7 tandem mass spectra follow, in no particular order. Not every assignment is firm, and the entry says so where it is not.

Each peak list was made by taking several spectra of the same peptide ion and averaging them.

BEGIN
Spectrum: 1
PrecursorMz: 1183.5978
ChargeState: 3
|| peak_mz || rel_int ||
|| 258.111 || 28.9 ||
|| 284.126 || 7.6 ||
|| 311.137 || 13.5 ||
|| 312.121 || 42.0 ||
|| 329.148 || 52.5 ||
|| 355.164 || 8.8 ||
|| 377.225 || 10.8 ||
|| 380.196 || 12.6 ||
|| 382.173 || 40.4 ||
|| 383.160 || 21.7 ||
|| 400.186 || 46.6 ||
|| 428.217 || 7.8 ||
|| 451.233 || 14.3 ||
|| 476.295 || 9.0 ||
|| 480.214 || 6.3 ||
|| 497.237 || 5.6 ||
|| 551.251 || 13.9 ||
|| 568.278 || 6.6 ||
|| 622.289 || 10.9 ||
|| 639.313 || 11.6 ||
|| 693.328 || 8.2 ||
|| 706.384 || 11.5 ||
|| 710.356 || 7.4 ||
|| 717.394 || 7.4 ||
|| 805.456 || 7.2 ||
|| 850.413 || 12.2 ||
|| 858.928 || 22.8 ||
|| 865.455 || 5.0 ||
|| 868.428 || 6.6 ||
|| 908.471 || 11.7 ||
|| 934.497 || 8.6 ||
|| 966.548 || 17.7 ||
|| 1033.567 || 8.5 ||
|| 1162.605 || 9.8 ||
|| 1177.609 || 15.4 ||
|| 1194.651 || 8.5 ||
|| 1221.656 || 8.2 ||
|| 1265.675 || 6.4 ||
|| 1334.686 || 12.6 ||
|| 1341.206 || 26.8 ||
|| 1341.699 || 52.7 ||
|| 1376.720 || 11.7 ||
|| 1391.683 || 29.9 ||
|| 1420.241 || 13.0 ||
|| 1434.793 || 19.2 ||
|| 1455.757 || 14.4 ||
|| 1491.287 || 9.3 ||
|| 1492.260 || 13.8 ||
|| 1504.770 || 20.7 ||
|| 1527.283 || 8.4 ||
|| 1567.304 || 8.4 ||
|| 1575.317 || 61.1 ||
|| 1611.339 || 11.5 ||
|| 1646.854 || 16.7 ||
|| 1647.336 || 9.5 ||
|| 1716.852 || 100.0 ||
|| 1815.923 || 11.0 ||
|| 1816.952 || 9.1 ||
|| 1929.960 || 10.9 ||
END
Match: QEAAPAAASAPAAGVKEVNVPDIGGDEVEVTEVMVK
Confidence: confident
Elemental formula: C152H250N40O55S
Matched intensity: 80%
Cleavages seen: 21 of 35
Order not shown by the fragments: Q1-E2, P11-A13, G14-N19, P21-D22, G24-D26, T31-E32, M34-K36
Assignments: b2 (258.111); b3-18 (311.137); b3-17 (312.121); b3 (329.148); y3 (377.225); b4-18 (382.173); b4-17 (383.160); b4 (400.186); y4 (476.295); b5-17 (480.214); b5 (497.237); b6-17 (551.251); b6 (568.278); b7-17 (622.289); b7 (639.313); b8-17 (693.328); y6 (706.384); b8 (710.356); y7 (805.456); b10-18 (850.413); y16^2+ (858.928); b10 (868.428); y17^2+ (908.471); y8 (934.497); y9 (1033.567); y10 (1162.605); parent-18^3+ (1177.609); y23^2+ (1221.656); y26^2+ (1341.206); y26^2+ 13C (1341.699); y27^2+ (1376.720); y13 (1391.683); y28^2+ (1420.241); y29^2+ (1455.757); y30^2+ (1491.287); y14 (1504.770); y32^2+ (1575.317); y16 (1716.852); y17 (1815.923); y17 13C (1816.952)

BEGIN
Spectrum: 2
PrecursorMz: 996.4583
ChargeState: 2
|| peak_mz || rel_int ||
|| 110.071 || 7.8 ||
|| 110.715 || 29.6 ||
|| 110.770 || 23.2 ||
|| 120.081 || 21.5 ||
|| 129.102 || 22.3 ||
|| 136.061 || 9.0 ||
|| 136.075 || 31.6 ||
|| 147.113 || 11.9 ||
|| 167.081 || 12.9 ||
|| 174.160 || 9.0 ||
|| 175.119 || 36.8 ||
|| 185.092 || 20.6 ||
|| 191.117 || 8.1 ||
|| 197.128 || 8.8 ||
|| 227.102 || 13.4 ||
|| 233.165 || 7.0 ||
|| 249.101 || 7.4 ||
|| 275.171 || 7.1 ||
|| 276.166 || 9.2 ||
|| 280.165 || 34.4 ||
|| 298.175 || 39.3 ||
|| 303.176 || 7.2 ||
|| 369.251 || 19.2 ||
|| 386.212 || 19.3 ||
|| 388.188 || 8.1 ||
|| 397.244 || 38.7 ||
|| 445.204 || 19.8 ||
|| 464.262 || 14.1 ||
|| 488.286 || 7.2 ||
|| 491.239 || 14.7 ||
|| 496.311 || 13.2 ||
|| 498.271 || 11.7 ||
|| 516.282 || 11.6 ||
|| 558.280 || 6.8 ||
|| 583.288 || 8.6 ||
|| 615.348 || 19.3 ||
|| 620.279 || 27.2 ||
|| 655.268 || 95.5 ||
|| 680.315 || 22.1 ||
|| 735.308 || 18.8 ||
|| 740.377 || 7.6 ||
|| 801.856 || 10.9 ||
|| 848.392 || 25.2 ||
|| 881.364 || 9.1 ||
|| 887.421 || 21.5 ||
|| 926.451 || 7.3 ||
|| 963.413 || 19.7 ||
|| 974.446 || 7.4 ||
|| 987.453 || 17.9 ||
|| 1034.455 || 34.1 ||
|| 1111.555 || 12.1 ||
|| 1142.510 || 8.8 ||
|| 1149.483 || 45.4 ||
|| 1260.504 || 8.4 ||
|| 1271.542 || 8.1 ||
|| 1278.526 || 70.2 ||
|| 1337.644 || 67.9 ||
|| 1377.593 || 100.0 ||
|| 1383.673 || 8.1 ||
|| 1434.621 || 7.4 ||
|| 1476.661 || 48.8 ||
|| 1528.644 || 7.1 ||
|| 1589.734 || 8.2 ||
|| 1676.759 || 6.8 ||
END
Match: Q[Gln->pyro-Glu]LYGLYEAQQDNAEPNR
Confidence: probable
Elemental formula: C86H126N24O31
Matched intensity: 13%
Cleavages seen: 7 of 16
Protein: DNA primase (dnaG, P0ABS5)
Position in protein: 244-260
Order not shown by the fragments: Q1-Y3, A8-E14, P15-N16
Assignments: imm(Y) (136.075); y1 (175.119); a2 (197.128); y3 (386.212); b3 (388.188); b4 (445.204); b5 (558.280); parent-18^2+ (987.453); y10 (1142.510); y11 (1271.542); y12 (1434.621)

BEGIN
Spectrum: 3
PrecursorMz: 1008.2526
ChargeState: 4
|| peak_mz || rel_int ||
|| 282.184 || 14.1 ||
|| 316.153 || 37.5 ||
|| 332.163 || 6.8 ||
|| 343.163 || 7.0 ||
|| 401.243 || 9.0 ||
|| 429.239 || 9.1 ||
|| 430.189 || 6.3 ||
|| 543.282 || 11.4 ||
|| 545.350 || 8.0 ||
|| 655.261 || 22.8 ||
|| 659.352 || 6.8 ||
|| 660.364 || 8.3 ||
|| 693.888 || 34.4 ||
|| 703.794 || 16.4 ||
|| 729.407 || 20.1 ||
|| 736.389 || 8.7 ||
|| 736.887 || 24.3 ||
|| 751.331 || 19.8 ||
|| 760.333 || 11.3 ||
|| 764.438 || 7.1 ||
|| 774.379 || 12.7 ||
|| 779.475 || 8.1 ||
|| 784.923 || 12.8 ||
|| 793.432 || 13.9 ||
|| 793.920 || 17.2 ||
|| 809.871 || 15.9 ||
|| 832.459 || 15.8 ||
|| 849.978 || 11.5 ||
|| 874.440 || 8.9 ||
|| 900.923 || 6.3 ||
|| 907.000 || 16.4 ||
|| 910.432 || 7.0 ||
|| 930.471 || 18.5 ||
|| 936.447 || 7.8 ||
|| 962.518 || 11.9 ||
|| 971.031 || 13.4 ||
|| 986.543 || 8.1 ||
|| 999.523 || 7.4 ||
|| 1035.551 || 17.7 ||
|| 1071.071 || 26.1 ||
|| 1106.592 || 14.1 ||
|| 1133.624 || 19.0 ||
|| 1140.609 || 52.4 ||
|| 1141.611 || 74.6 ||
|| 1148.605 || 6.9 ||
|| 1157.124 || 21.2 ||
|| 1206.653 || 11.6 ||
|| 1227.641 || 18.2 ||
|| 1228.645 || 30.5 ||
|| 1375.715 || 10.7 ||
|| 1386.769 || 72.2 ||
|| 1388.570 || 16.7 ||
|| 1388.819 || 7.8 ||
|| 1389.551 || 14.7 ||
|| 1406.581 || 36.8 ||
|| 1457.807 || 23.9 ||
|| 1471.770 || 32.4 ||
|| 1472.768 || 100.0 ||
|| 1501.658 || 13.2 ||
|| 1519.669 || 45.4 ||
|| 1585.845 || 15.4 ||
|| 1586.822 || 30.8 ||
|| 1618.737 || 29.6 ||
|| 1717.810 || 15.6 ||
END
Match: Q[Gln->pyro-Glu]EPTDTPVSHDDTIVVTAAEQNLQAPGVSTITADEIRK
Confidence: probable
Elemental formula: C171H277N47O65
Matched intensity: 52%
Cleavages seen: 17 of 37
Protein: Ferrienterobactin receptor (fepA, P05825)
Position in protein: 23-60
Order not shown by the fragments: Q1-T6, P7-T13, P26-V28, S29-I31, T32-D34, E35-K38
Assignments: int(VSTI) (401.243); int(DTIV) (429.239); y4 (545.350); b6 (655.261); y13^2+ (693.888); b13^2+ (703.794); y14^2+ (729.407); b14-18^2+ (751.331); b14^2+ (760.333); y15-17^2+ (784.923); y15^2+ (793.432); b15^2+ (809.871); y7 (832.459); y16^2+ (849.978); b17-18^2+ (900.923); y17^2+ (907.000); b18-18^2+ (936.447); y18-17^2+ (962.518); y18^2+ (971.031); y19^2+ (1035.551); y20^2+ (1071.071); y21^2+ (1106.592); y10 (1133.624); y22-17^2+ (1148.605); y22^2+ (1157.124); y23^2+ (1206.653); y13 (1386.769); b13-18 (1388.570); b13-17 (1389.551); b13 (1406.581); y14 (1457.807); b14-18 (1501.658); b14 (1519.669); b15 (1618.737); b16 (1717.810)

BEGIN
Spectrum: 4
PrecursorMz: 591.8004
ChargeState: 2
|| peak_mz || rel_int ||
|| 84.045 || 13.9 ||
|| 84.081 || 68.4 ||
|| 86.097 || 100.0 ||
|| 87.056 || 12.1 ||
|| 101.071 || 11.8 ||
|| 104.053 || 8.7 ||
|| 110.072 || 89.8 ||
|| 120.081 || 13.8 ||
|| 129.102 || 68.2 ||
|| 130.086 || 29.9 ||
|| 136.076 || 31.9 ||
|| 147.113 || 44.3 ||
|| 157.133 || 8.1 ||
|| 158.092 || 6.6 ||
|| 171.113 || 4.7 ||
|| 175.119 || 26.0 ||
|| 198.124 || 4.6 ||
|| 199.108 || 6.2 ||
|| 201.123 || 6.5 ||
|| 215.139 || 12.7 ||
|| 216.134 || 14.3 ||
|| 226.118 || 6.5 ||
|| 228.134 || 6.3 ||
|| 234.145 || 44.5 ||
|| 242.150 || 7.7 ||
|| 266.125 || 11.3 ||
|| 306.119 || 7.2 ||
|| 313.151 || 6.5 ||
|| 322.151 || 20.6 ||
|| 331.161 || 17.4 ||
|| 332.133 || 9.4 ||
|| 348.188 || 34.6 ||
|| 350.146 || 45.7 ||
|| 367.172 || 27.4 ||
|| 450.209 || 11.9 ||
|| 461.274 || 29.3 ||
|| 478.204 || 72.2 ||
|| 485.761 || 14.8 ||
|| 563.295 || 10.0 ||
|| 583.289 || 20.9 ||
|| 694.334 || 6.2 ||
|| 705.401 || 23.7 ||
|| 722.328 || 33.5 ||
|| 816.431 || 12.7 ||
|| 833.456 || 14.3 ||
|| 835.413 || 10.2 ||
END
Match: Q[Gln->pyro-Glu]THQLMINSK
Confidence: confident
Elemental formula: C50H83N15O16S
Matched intensity: 86%
Cleavages seen: 7 of 9
Protein: Multidrug export protein EmrA (emrA, P27303)
Position in protein: 114-123
Order not shown by the fragments: Q1-T2, L5-M6
Assignments: a1 (84.045); imm(K-17) (84.081); imm(L/I) (86.097); imm(N) (87.056); imm(Q) (101.071); imm(M) (104.053); imm(H) (110.072); y1-18 (129.102); y1-17 (130.086); y1 (147.113); y2-18 (216.134); int(IN) (228.134); y2 (234.145); int(QL) (242.150); int(HQ) (266.125); a3 (322.151); y3-17 (331.161); b3-18 (332.133); y3 (348.188); b3 (350.146); int(THQ) (367.172); a4 (450.209); y4 (461.274); b4 (478.204); y8^2+ (485.761); parent-17^2+ (583.289); a6 (694.334); y6 (705.401); b6 (722.328); y7-17 (816.431); y7 (833.456); b7 (835.413)

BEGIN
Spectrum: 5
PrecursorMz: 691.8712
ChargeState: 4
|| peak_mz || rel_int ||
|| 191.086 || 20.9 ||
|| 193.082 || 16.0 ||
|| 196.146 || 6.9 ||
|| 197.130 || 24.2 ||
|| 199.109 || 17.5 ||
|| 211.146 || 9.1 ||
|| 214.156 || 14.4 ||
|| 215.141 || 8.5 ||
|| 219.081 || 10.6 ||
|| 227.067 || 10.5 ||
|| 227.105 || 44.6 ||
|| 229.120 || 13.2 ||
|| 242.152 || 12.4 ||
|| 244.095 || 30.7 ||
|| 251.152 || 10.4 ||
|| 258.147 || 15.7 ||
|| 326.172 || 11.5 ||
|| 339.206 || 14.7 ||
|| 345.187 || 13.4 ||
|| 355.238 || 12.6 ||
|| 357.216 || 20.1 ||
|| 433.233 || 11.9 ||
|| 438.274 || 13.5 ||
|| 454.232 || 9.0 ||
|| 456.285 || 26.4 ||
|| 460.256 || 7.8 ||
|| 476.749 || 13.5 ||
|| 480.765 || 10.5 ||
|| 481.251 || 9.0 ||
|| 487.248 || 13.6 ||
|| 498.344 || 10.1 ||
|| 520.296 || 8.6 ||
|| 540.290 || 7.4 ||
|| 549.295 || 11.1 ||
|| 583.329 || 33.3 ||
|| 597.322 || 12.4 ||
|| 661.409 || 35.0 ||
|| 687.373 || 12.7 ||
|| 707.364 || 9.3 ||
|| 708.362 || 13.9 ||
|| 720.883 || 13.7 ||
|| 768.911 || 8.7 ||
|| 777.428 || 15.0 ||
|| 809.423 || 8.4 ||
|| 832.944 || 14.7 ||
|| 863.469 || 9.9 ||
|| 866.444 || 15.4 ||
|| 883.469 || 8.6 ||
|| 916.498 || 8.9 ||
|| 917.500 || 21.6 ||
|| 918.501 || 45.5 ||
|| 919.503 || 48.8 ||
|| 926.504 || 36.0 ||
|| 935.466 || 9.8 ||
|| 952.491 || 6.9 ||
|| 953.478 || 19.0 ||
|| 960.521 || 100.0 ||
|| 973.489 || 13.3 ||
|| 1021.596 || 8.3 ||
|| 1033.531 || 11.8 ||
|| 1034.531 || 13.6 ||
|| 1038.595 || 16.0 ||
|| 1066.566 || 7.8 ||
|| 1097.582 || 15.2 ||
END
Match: QLLREQDSLQLTELHPSDYPLLR
Confidence: probable
Elemental formula: C122H198N34O39
Matched intensity: 40%
Cleavages seen: 10 of 22
Order not shown by the fragments: Q1-L2, R4-D7, S8-Q10, T12-L14, S17-D18, P20-R23
Assignments: a2 (214.156); b2 (242.152); b3 (355.238); b7-18^2+ (433.233); int(LQLT) (456.285); b8-18^2+ (476.749); y8^2+ (480.765); int(TELH) (481.251); y4 (498.344); y9-18^2+ (540.290); y9^2+ (549.295); b10-18^2+ (597.322); y5 (661.409); parent-18^4+ (687.373); y12^2+ (720.883); b13-18^2+ (768.911); y13^2+ (777.428); y14-17^2+ (832.944); y7 (863.469); b7-17 (866.444); b7 (883.469); b8-18 (952.491); b8-17 (953.478); y8 (960.521); b9-17 (1066.566); y9 (1097.582)

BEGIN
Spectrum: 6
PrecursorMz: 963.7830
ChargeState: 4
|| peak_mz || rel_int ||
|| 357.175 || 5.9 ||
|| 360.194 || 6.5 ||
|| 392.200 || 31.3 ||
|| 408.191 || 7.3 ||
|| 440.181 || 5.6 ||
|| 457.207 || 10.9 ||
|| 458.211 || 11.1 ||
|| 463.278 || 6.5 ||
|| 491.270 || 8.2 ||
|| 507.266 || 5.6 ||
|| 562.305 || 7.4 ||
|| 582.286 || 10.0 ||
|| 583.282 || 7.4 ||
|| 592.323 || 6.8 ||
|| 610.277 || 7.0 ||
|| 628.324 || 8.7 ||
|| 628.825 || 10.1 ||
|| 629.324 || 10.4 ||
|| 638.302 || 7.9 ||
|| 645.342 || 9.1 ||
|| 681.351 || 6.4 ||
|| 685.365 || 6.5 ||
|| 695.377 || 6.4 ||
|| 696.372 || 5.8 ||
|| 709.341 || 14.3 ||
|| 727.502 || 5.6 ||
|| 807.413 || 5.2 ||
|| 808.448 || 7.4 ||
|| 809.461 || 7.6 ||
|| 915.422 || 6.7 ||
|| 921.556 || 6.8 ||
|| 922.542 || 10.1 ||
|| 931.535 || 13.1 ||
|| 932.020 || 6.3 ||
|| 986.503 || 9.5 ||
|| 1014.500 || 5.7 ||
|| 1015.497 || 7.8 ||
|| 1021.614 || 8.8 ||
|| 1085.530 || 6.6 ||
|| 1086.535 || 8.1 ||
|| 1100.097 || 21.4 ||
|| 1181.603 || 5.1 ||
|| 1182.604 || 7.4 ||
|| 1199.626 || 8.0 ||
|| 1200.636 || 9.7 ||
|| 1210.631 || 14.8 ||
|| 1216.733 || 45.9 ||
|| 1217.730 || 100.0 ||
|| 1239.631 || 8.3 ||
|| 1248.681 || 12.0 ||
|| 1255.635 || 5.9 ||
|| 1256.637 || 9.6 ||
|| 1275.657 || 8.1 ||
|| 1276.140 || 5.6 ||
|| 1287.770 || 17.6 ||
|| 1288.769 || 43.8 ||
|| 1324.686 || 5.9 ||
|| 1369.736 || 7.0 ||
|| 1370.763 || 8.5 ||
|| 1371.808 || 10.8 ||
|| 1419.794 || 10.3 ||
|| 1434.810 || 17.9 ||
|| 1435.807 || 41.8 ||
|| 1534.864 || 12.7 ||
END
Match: PNAFQQGISRVSM[Oxidation]LLIRFMLVM[Oxidation]APVVLLINGYTK
Confidence: unlikely
Not ruled out: PNAFQQGISRVSMLLIRFM[Oxidation]LVM[Oxidation]APVVLLINGYTK (unlikely)
Positional isomers that this scan does not fully resolve.
Assignments under the best match: y5 (582.286); y5 13C (583.282); y6 (695.377); y6 13C (696.372); y7 (808.448); y7 13C (809.461); y8 (921.556); b11-17 (1181.603); b11-17 13C (1182.604); b21-18^2+ (1200.636); y11 (1216.733); y12 (1287.770); y13 (1434.810)

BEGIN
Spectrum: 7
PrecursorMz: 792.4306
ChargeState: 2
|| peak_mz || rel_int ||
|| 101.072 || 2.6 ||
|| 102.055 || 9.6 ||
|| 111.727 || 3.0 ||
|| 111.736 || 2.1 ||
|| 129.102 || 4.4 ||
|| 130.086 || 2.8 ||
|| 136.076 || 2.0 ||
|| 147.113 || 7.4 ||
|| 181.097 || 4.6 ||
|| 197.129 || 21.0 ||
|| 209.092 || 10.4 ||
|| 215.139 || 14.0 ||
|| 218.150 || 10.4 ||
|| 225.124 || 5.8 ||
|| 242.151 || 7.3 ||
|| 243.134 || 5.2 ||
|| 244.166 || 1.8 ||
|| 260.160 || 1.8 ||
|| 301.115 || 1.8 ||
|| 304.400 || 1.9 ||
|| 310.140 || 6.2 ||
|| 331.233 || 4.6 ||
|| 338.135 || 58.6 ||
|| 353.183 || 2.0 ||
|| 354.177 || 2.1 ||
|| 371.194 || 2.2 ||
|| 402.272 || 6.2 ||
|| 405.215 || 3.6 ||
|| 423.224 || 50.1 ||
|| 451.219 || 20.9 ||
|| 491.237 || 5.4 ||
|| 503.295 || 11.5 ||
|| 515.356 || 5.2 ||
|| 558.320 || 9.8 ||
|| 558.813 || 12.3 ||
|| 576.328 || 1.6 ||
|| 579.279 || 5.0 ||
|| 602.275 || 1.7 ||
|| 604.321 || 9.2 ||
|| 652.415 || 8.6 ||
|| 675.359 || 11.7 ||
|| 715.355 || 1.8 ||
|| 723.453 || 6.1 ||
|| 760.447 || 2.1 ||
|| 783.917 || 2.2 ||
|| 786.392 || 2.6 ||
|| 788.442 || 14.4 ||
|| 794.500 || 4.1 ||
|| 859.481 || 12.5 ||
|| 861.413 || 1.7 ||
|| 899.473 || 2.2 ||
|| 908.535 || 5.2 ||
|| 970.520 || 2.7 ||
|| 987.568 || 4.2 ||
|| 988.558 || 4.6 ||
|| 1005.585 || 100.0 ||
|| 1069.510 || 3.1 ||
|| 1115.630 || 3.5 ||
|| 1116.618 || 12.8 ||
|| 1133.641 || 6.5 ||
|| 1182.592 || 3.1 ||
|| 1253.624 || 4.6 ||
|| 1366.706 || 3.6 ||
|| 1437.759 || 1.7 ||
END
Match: Q[Gln->pyro-Glu]PEIQPNAAHLALAK
Confidence: confident
Elemental formula: C71H114N20O21
Matched intensity: 80%
Cleavages seen: 12 of 14
Protein: NAD-dependent protein deacylase (cobB, P75960)
Position in protein: 101-115
Order not shown by the fragments: Q1-P2, N7-A8
Assignments: imm(Q) (101.072); imm(E) (102.055); y1-18 (129.102); y1-17 (130.086); y1 (147.113); a2 (181.097); b2 (209.092); int(EI-28) (215.139); y2 (218.150); int(EI-18) (225.124); int(IQ) (242.151); int(EI) (243.134); a3 (310.140); y3 (331.233); b3 (338.135); int(EIQ-18) (353.183); int(PNAA) (354.177); int(EIQ) (371.194); y4 (402.272); a4 (423.224); b4 (451.219); int(PNAAH) (491.237); y10^2+ (503.295); y5 (515.356); y11-17^2+ (558.813); b5 (579.279); int(PNAAHL) (604.321); y6 (652.415); y7 (723.453); parent-17^2+ (783.917); b8 (861.413); y9 (908.535); y10-17 (988.558); y10 (1005.585); b10 (1069.510); y11-17 (1116.618); y11 (1133.641); b11 (1182.592); b12 (1253.624); b13 (1366.706); b14 (1437.759)

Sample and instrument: The origin of the sample is Escherichia coli. These are HCD spectra.